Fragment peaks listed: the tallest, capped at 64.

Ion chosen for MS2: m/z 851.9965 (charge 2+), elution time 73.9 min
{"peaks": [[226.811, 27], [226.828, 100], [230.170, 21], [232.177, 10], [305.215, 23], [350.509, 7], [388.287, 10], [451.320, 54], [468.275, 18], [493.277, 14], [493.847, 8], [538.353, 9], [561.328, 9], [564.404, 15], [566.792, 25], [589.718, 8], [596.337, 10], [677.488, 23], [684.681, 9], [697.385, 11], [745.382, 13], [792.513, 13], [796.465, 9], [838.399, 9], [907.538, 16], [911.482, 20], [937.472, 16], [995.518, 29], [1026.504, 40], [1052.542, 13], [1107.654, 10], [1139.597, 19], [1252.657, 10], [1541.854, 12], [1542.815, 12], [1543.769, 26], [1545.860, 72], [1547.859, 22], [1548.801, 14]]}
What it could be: {"[TMTpro]-YGATVDDILK[TMTpro]": "firm"}
Molecular formula: C65[13C]14H129N13[15N]4O23
Theoretical neutral mass: 1701.9798 Da
Intensity explained: 37%
Cleavages seen: 8 of 9
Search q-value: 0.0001
From protein: DNA repair protein RecN (recN, Q6MII4)
Organism: Bdellovibrio bacteriovorus
Observed mass: 1701.978 Da
Assignments:
305.22 → intact tag
451.32 → y(1)
468.28 → b(1)
564.40 → y(2)
596.34 → b(3)
677.49 → y(3)
697.39 → b(4)
792.51 → y(4)
796.47 → b(5)
907.54 → y(5)
911.48 → b(6)
1026.50 → b(7)
1107.65 → y(7)
1139.60 → b(8)
1252.66 → b(9)

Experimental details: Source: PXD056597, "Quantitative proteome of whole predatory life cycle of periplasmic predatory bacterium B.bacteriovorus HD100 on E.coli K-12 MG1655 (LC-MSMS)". This sample is of Bdellovibrio bacteriovorus HD100 origin. Sample details: strain: HD100 and K-12 MG1655; material: cell pellet; genotype: wild type; medium: Ca/HEPES buffer. Proteins were digested with trypsin. The instrument in this experiment was Orbitrap Fusion Lumos.